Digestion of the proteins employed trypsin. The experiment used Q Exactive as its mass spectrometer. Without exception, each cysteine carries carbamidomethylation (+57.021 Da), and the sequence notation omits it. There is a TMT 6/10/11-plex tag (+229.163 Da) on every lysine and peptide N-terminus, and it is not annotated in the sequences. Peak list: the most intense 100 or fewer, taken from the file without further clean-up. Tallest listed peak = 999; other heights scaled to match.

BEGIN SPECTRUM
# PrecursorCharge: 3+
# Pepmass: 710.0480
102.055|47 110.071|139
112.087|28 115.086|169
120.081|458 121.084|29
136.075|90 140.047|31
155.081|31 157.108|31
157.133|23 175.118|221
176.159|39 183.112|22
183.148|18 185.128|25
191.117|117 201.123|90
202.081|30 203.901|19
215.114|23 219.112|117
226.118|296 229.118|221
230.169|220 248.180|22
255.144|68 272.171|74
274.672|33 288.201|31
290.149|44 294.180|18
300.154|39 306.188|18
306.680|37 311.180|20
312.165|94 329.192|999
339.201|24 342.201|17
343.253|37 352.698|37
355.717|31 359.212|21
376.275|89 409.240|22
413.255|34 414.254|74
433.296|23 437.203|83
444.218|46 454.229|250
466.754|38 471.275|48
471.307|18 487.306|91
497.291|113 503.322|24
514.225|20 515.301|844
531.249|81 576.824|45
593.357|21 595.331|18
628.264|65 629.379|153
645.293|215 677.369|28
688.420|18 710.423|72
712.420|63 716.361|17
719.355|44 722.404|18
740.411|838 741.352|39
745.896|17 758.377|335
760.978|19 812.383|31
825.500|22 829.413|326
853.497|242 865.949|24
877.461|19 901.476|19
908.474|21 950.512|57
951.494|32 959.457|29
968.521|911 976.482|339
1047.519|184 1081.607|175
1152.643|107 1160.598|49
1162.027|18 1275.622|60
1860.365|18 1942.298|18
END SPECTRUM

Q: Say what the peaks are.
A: 112.087: imm R-NH3, 120.081: imm F, 121.084: imm F isotope, 155.081: int(GP), 157.108: y1-H2O, 157.133: int(LA-CO), 175.118: y1, 185.128: int(LA), 191.117: int(AF-CO), 201.123: int(ID-CO), 202.081: int(NS), 219.112: int(AF), 226.118: int(PQ), 229.118: int(ID), 230.169: cleaved tag, 255.144: y2-NH3, 272.171: y2, 290.149: int(AFA), 300.154: int(DLA), 311.180: y3-H2O, 312.165: y3-NH3, 329.192: y3, 339.201: int(PQI), 342.201: int(IDL), 414.254: b2, 444.218: y4, 454.229: int(PQID), 487.306: a3, 497.291: b3-H2O, 514.225: y5-NH3, 515.301: b3, 531.249: y5, 628.264: y6-NH3, 645.293: y6, 712.420: a5, 722.404: b5-H2O, 740.411: b5, 741.352: y7-NH3, 758.377: y7, 812.383: y8-NH3, 825.500: a6, 829.413: y8, 853.497: b6, 950.512: b7-H2O, 951.494: b7-NH3, 959.457: y9-NH3, 968.521: b7, 976.482: y9, 1047.519: y10, 1081.607: b8, 1152.643: b9, 1160.598: y11, 1275.622: y12

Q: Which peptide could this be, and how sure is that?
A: PSTPQIDLAFALNSDGPR (99%)

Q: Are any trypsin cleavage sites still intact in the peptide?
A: Zero.

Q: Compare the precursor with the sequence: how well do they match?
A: Error +2.7 ppm vs. calculated m/z 710.0461.

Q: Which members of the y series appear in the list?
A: y1, y2, y3, y4, y5, y6, y7, y8, y9, y10, y11 and y12.

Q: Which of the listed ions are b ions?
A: b2, b3, b5, b6, b7, b8 and b9.